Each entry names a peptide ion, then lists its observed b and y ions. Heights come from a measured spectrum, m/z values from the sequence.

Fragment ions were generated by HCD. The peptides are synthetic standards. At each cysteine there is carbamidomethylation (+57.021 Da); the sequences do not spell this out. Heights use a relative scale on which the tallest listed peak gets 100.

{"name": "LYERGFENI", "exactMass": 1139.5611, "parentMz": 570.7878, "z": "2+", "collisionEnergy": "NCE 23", "peakList": [[132.102, 24, "y(1)"], [246.145, 58, "y(2)"], [277.155, 32, "b(2)"], [375.187, 8, "y(3)"], [406.197, 3, "b(3)"], [448.219, 11, "b(7)^2"], [505.241, 73, "b(8)^2"], [514.246, 8, "y(8)^2"], [579.277, 2, "y(5)"], [619.320, 5, "b(5)"], [735.378, 8, "y(6)"], [766.388, 27, "b(6)"], [864.421, 68, "y(7)"], [895.431, 100, "b(7)"], [1009.474, 77, "b(8)"], [1027.484, 26, "y(8)"]]}

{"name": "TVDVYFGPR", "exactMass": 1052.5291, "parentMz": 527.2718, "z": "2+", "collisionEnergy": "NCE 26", "peakList": [[201.123, 27, "b(2)"], [272.172, 1, "y(2)"], [316.150, 17, "b(3)"], [329.193, 7, "y(3)"], [415.219, 4, "b(4)"], [476.262, 11, "y(4)"], [639.325, 26, "y(5)"], [738.393, 12, "y(6)"], [853.420, 100, "y(7)"], [952.489, 2, "y(8)"]]}

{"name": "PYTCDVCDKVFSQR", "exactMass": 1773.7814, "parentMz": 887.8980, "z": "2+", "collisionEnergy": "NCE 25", "peakList": [[175.119, 7, "y(1)"], [261.123, 16, "b(2)"], [303.178, 3, "y(2)"], [362.171, 13, "b(3)"], [390.210, 19, "y(3)"], [522.202, 4, "b(4)"], [537.278, 31, "y(4)"], [636.346, 17, "y(5)"], [637.229, 19, "b(5)"], [707.316, 17, "y(11)^2"], [736.297, 6, "b(6)"], [757.840, 100, "y(12)^2"], [764.441, 31, "y(6)"], [839.372, 39, "y(13)^2"], [1011.355, 17, "b(8)"], [1039.499, 38, "y(8)"], [1138.567, 30, "y(9)"], [1238.518, 14, "b(10)"], [1253.594, 15, "y(10)"], [1385.586, 6, "b(11)"], [1413.625, 17, "y(11)"], [1514.673, 18, "y(12)"]]}

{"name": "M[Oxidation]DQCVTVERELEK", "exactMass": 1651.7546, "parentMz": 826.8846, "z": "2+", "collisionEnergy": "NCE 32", "peakList": [[147.113, 24, "y(1)"], [263.070, 24, "b(2)"], [276.155, 15, "y(2)"], [389.239, 11, "y(3)"], [391.128, 39, "b(3)"], [518.282, 5, "y(4)"], [551.159, 15, "b(4)"], [631.824, 6, "y(10)^2"], [632.768, 8, "b(10)^2"], [650.227, 5, "b(5)"], [674.383, 23, "y(5)"], [695.853, 37, "y(11)^2"], [753.367, 11, "y(12)^2"], [803.426, 33, "y(6)"], [902.494, 32, "y(7)"], [1003.542, 100, "y(8)"], [1102.610, 41, "y(9)"], [1262.641, 48, "y(10)"], [1377.614, 8, "b(11)"], [1390.699, 10, "y(11)"], [1506.656, 13, "b(12)"]]}